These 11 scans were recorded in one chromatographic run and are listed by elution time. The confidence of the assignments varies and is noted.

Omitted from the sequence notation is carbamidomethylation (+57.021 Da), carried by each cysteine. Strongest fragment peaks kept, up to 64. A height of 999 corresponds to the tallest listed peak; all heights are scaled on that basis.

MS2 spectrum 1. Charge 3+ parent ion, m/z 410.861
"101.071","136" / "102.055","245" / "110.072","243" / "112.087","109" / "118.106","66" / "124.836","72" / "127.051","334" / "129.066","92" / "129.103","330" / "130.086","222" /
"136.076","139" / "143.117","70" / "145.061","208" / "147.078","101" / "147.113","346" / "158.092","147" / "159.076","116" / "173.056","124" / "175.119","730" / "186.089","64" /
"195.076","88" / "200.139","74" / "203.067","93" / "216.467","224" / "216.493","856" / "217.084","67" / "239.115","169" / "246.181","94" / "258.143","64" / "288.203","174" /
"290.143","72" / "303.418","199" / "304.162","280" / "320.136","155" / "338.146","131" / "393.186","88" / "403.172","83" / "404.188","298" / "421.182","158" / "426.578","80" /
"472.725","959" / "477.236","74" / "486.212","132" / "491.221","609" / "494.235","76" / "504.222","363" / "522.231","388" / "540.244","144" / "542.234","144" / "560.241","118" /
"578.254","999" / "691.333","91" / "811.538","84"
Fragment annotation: y1 175.12, y2 290.14, y3 404.19, y4 491.22, y5 578.25, y6 691.33, b3 338.15, b5 540.24, y1-NH3 158.09, y5-H2O 560.24, b3-H2O 320.14, b4-H2O 421.18, b5-H2O 522.23, a1 102.06, immonium H 110.07, immonium R-NH3 112.09
Suggested sequence: EAHTTISSNDR (90%)
Chemical formula: C48H79N17O21 | Theoretical neutral mass: 1229.5636 Da | Intensity explained: 40% | Bonds covered: 7 of 10 | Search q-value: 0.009

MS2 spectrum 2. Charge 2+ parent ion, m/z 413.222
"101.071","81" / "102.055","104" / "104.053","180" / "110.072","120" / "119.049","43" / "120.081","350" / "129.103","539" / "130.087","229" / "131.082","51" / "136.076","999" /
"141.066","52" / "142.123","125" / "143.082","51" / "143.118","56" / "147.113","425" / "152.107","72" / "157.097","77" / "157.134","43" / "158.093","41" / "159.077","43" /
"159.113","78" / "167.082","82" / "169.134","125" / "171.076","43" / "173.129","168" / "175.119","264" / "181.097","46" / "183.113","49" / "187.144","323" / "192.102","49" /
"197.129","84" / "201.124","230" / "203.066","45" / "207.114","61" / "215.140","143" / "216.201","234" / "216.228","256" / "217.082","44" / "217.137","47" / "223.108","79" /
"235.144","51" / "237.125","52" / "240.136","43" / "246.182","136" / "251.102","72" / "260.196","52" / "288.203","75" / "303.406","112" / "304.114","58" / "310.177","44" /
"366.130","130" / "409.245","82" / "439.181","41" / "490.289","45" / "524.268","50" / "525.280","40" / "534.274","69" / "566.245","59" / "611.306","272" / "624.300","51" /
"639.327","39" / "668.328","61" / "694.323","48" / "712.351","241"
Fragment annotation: no ion series assigned
Suggested sequence: no confident match

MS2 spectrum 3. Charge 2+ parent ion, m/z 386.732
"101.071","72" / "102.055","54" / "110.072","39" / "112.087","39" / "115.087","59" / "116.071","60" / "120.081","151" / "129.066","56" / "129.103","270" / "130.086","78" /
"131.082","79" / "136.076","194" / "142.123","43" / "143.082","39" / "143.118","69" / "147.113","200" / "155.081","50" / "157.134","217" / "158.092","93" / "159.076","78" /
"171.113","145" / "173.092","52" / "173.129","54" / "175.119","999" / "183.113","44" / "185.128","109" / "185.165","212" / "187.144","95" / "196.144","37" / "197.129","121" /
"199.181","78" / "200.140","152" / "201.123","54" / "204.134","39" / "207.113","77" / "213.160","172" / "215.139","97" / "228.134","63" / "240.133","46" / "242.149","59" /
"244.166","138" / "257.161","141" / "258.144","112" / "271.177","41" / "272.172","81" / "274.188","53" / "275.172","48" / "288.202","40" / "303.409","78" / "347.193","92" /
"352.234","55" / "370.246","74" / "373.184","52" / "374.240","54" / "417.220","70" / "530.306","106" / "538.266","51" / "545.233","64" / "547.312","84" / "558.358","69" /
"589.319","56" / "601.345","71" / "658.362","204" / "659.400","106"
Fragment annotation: no ion series assigned
Suggested sequence: unassigned

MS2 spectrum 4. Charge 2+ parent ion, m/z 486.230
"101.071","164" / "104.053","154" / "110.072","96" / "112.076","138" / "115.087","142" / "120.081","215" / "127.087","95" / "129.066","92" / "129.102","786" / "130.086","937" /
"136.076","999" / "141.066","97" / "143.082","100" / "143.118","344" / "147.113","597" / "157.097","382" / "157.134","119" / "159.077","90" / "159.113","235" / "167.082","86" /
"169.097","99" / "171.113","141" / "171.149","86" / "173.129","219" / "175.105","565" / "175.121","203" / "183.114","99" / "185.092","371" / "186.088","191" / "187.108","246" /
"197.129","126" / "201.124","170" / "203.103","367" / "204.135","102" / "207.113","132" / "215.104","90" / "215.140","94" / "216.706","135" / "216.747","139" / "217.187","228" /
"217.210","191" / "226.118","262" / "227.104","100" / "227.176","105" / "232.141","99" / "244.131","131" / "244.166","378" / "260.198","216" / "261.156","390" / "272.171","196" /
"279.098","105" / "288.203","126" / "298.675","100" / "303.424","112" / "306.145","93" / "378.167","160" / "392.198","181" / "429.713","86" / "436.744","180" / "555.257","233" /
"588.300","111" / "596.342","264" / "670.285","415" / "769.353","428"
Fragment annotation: y1 147.11, y2 204.14, y3 261.16, y5 555.26, y7 769.35, b2 203.10, y1-H2O 129.10, y1-NH3 130.09, y2-NH3 187.11, y3-NH3 244.13, b2-H2O 185.09, a2 175.11, immonium M 104.05, immonium F 120.08
Suggested sequence: TTDVM(ox)FGGK (60%); or TTVDM(ox)FGGK (10%); or something unlisted (30%)
The order of two neighbouring residues is in doubt.

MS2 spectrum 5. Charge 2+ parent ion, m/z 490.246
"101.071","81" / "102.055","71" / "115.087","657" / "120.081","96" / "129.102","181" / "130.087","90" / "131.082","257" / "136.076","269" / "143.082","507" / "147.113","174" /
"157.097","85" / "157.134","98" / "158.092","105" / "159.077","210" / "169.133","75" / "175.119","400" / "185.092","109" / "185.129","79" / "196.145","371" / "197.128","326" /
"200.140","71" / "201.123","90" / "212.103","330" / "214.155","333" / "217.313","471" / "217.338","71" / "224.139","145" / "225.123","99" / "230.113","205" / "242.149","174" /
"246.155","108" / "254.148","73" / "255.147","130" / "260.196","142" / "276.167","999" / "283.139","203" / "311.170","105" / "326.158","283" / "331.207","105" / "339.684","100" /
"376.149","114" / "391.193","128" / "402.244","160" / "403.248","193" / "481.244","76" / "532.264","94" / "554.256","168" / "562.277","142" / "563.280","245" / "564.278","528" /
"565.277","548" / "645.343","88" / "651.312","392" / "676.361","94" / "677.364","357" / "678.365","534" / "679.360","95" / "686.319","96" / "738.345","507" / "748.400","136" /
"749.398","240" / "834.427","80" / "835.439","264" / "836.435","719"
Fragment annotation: y1 175.12, y2 276.17, y6 564.28, y7 651.31, y7²⁺ 326.16, y8 738.35, b2 242.15, y1-NH3 158.09, b2-H2O 224.14, b2-NH3 225.12, b3-H2O 311.17, b8-H2O 686.32, a1 101.07, a2 214.16, parent-H2O²⁺ 481.24
Suggested sequence: QISSSGSGTR (50%); or QLSTYPDR (20%); or something unlisted (30%)
More than one peptide fits the precursor and some of the fragments.

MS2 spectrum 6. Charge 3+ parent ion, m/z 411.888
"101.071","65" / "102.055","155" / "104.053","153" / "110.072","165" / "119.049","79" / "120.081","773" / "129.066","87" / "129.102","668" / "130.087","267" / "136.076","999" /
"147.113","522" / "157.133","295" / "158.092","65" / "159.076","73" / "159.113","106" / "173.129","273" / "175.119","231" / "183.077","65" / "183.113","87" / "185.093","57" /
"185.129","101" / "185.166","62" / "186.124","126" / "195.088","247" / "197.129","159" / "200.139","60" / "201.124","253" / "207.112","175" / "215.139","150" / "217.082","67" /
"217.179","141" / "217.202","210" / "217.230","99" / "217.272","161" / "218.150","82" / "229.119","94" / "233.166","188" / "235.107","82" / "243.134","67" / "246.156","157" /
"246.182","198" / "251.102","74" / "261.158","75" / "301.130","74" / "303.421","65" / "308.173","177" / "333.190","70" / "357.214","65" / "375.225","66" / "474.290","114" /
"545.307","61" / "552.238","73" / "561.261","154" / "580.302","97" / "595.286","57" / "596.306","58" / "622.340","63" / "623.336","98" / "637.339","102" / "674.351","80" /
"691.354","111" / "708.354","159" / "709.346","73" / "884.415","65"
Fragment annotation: no ion series assigned
Suggested sequence: no reliable match

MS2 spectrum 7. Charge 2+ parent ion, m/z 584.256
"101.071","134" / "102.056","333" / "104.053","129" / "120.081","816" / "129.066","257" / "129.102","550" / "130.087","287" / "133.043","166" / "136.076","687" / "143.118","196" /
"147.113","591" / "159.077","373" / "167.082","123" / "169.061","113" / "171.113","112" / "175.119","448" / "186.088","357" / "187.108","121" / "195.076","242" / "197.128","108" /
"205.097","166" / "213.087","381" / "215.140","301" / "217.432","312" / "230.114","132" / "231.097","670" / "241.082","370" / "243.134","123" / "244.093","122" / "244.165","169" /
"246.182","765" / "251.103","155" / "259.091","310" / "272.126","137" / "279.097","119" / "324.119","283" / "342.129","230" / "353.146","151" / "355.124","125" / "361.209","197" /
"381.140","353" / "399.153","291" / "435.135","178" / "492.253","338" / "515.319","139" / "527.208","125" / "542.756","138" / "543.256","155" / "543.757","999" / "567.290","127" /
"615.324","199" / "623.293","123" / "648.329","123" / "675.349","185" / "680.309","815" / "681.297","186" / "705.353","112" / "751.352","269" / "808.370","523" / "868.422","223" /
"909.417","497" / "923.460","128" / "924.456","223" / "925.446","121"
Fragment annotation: no ion series assigned
Suggested sequence: no confident match

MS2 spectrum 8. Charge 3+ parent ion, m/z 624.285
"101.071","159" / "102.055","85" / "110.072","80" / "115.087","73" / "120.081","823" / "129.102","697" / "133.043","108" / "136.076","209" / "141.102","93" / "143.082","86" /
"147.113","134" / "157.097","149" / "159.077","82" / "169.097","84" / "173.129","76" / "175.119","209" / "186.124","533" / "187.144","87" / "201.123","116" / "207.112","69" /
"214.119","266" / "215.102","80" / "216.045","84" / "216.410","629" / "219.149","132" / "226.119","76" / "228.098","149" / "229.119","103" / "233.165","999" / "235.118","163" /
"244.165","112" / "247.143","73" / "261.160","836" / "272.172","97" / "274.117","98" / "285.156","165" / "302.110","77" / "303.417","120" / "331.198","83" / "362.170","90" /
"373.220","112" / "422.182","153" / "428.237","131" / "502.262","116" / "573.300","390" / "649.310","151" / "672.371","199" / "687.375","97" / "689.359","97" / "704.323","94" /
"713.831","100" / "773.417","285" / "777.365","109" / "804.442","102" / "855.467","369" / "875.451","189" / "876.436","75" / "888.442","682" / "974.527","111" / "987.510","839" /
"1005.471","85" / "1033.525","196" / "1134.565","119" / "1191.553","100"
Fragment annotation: y1 175.12, y3 422.18, y5 649.31, y6 777.37, y7 876.44, y8 1005.47, y9 1191.55, b2 157.10, a2 129.10, immonium Q 101.07, immonium E 102.06, immonium H 110.07, immonium C(cam) 133.04
Suggested sequence: GVCEPHWEVQNISCR (90%)
Chemical formula: C78H119N25O25S2 | Theoretical neutral mass: 1869.8250 Da | Intensity explained: 16% | Bonds covered: 8 of 14 | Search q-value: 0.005

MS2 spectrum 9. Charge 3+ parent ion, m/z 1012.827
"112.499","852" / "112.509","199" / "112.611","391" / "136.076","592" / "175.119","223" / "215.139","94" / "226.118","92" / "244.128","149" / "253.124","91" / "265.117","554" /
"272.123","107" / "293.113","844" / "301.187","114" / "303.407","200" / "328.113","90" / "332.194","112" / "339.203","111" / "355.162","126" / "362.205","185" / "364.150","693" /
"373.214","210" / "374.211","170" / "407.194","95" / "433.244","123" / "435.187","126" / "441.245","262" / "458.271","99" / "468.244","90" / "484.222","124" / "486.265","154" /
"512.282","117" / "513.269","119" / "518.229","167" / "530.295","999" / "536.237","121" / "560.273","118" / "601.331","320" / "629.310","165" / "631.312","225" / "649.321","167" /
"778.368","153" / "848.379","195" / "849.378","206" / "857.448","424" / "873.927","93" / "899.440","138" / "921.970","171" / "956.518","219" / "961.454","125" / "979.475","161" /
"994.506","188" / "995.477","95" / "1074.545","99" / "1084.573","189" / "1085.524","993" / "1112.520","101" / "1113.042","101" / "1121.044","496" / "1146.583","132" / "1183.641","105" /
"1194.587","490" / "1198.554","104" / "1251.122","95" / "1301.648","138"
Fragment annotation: no ion series assigned
Suggested sequence: not identified

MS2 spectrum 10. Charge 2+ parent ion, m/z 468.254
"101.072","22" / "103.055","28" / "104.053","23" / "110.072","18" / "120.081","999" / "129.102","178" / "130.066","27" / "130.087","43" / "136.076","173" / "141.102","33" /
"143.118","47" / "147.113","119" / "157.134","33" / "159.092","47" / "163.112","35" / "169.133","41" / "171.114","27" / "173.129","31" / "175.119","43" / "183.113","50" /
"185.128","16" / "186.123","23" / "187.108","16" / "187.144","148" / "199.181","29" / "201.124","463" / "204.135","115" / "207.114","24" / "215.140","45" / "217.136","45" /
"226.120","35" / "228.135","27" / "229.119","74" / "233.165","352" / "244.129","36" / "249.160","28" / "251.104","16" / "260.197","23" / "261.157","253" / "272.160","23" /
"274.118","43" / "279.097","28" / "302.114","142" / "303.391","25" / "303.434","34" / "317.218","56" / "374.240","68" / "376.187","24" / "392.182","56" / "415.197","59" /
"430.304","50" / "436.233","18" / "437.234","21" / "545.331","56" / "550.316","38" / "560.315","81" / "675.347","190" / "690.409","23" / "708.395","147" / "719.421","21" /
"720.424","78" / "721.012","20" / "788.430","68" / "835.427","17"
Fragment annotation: y1 147.11, y4 560.32, y6 788.43, b2 261.16, b3 376.19, b5 675.35, y1-H2O 129.10, y1-NH3 130.09, y2-NH3 244.13, a2 233.17, internal LD-CO 201.12, internal LD 229.12, internal DLW 415.20, immonium F 120.08, immonium W 159.09
Suggested sequence: FLDLWNK (65%); or something unlisted (35%)

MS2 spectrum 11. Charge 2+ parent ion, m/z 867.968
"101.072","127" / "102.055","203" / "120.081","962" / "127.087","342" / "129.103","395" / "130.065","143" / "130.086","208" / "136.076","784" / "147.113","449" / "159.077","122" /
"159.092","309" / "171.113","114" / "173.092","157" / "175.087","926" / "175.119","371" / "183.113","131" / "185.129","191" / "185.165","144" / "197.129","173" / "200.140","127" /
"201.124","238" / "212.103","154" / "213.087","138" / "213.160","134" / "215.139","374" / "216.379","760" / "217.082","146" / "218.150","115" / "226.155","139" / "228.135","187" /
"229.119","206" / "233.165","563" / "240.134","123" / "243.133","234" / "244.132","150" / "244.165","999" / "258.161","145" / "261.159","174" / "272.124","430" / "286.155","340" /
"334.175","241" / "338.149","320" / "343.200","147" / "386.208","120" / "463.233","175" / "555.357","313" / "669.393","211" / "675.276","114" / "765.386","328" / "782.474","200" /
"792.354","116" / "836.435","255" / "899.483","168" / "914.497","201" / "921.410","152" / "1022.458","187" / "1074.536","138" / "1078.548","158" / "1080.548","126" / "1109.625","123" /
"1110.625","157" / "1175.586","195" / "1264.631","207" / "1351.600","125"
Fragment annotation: no ion series assigned
Suggested sequence: none found

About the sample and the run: The study's record names Homo sapiens and Mus musculus. Cleaved with trypsin. Fragmentation by HCD.